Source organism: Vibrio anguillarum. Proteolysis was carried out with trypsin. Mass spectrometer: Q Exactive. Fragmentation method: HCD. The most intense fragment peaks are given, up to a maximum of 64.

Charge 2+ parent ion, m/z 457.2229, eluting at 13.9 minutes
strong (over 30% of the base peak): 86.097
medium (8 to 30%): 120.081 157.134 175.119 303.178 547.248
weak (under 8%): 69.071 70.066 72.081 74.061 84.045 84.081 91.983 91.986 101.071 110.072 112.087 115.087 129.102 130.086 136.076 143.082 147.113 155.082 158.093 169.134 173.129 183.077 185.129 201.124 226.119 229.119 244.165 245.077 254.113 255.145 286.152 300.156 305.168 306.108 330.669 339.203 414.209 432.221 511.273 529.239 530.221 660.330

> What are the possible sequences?
(pyro)-QAAIDEQR
Confidence in the match: very high, 99%

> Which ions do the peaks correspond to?
84.05 (a1); 86.10 (imm(L/I)); 101.07 (imm(Q)); 112.09 (imm(R-NH3)); 115.09 (int(AA-CO)); 143.08 (int(AA)); 155.08 (a2); 157.13 (int(AI-CO)); 158.09 (y1-NH3); 175.12 (y1); 183.08 (b2); 185.13 (int(AI)); 201.12 (int(ID-CO)); 226.12 (a3); 229.12 (int(ID)); 245.08 (int(DE)); 254.11 (b3); 286.15 (y2-NH3); 300.16 (int(AID)); 303.18 (y2); 330.67 (y5++); 414.21 (y3-H2O); 432.22 (y3); 529.24 (y4-H2O); 530.22 (y4-NH3); 547.25 (y4); 660.33 (y5)

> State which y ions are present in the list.
y1, y2, y3, y4 and y5.

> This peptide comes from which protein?
Ketol-acid reductoisomerase (NADP(+)) (ilvC, A0ABR9Z3U1), residues 69 to 76.

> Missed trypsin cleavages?
No missed sites.